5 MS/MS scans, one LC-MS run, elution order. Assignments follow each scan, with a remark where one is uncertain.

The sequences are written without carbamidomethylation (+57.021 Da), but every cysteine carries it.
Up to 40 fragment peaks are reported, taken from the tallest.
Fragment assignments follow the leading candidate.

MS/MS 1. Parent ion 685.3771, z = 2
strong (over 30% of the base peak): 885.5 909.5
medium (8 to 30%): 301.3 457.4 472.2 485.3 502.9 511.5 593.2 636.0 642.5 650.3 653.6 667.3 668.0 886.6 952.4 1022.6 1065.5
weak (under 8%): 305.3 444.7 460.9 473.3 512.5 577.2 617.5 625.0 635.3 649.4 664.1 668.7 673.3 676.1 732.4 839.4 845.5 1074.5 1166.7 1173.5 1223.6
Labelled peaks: [(305.3, "y3"), (457.4, "a4"), (485.3, "b4"), (502.9, "y9-H2O++"), (593.2, "y10++"), (642.5, "y6-NH3"), (650.3, "y11++"), (839.4, "b7"), (885.5, "y8"), (886.6, "y8 M+1"), (952.4, "b8"), (1022.6, "y9"), (1065.5, "b9"), (1166.7, "b10"), (1223.6, "b11")]
Candidate sequences: {"ALYHPEQIITGK": "confident, 99%"}
Calculated mass: 1368.7402 Da
Explained intensity: 51%
Observed mass: 1368.740 Da

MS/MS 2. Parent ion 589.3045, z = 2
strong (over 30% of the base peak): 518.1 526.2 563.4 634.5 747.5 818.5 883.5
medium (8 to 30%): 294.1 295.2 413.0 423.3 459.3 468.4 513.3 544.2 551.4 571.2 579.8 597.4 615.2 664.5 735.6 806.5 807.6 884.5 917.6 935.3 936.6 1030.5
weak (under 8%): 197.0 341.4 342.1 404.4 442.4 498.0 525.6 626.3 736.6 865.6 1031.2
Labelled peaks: [(342.1, "b3-H2O"), (459.3, "y9++"), (526.2, "b5-H2O"), (544.2, "b5"), (563.4, "y5"), (597.4, "b6-H2O"), (615.2, "b6"), (634.5, "y6"), (747.5, "y7"), (818.5, "y8"), (917.6, "y9"), (1030.5, "y10-H2O")]
Candidate sequences: {"EMVALAPSTMK": "confident, 98%"}
Calculated mass: 1176.5883 Da
Explained intensity: 51%
Observed mass: 1176.594 Da

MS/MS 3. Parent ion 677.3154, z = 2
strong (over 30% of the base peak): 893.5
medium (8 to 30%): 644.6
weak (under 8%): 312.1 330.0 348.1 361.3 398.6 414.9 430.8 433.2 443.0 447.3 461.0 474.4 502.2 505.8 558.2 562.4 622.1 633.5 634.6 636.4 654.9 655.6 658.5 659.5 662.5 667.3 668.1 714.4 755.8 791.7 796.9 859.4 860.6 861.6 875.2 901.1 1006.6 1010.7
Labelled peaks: [(330.0, "b3-H2O"), (348.1, "b3"), (433.2, "a4"), (447.3, "y8++"), (558.2, "b5"), (893.5, "y8"), (1006.6, "y9")]
Candidate sequences: {"ESMIPLGSCTMK": "leaning, 65%"}
Observed mass: 1352.616 Da

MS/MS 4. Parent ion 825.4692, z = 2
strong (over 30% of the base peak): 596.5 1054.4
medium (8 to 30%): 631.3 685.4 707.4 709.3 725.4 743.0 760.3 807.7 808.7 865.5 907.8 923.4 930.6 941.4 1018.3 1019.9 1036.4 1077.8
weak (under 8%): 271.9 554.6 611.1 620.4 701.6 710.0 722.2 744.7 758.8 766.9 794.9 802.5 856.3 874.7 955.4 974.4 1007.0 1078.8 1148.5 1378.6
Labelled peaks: [(271.9, "y2"), (596.5, "y6"), (709.3, "y7"), (725.4, "y15++ or b8-H2O"), (743.0, "b8"), (923.4, "b10-H2O"), (941.4, "b10"), (1036.4, "b11-H2O"), (1054.4, "b11"), (1378.6, "b15")]
Candidate sequences: {"EALAGSDVVVIPAGVPR": "fairly confident, 90%"}
Calculated mass: 1648.9148 Da
Explained intensity: 52%
Observed mass: 1648.924 Da

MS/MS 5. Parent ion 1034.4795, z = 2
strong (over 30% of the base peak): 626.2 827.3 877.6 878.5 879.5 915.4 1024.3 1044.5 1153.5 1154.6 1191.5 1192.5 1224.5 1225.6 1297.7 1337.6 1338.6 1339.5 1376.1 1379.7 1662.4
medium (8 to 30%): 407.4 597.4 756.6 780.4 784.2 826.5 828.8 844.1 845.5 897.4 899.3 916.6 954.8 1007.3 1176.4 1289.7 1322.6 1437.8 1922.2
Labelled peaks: [(407.4, "y3"), (780.4, "y6"), (826.5, "b8-H2O"), (827.3, "b8-NH3"), (844.1, "b8"), (877.6, "y7"), (897.4, "b9-H2O"), (915.4, "b9"), (916.6, "b9 M+1"), (1007.3, "y8-NH3"), (1024.3, "y8"), (1044.5, "b10"), (1153.5, "y9"), (1154.6, "y9 M+1"), (1191.5, "b11"), (1192.5, "b11 M+1"), (1224.5, "y10"), (1337.6, "y11")]
Candidate sequences: {"GNEMAEVLAEFPELMMEK": "fairly confident, 90%"}
Calculated mass: 2066.9363 Da
Explained intensity: 46%
Observed mass: 2066.944 Da

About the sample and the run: The study examines how salt (NaCl) concentration in the growth medium affects squalene metabolism in the thraustochytrid Thraustochytrium sp. ATCC 26185. Cells grown at 0 and 5 g/L NaCl were harvested at the point of highest specific squalene productivity and compared by fractionated proteomics. The protein sample was treated with trypsin for digestion. Frag. method: CID. Fragments were measured at unit resolution, so match them within 0.5 m/z.